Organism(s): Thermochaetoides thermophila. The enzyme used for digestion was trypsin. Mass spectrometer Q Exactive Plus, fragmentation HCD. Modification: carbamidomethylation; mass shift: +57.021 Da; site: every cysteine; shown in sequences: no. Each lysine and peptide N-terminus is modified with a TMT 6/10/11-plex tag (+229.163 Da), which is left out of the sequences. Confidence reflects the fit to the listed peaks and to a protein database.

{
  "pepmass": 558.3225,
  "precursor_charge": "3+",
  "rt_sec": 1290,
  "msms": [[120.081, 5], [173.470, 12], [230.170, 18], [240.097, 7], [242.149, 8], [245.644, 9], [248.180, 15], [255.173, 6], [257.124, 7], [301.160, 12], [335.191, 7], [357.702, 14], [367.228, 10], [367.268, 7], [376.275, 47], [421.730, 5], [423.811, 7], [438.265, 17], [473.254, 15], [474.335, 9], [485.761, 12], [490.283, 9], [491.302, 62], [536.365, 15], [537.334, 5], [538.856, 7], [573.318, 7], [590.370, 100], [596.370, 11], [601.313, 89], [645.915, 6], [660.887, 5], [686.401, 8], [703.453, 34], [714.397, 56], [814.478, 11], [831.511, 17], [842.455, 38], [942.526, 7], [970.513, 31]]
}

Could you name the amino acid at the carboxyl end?
Lysine [K].

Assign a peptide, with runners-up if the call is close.
* DQQLQQIVDK	almost certain, 99%

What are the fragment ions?
230.17: whole tag, 242.15: internal QL, 257.12: internal QQ, 376.28: y1, 473.25: b2, 491.30: y2, 573.32: a3, 590.37: y3, 601.31: b3, 686.40: a4, 703.45: y4, 714.40: b4, 814.48: y5-NH3, 831.51: y5, 842.46: b5, 970.51: b6

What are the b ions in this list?
b2, b3, b4, b5 and b6.

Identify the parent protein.
Calcineurin subunit B (CTHT_0067720, G0SGV6, Chaetomium thermophilum), residues 129 to 138.

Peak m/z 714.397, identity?
The peak at m/z 714.397 is the ion b4, which here means the first 4 residues (DQQL), charge 1+.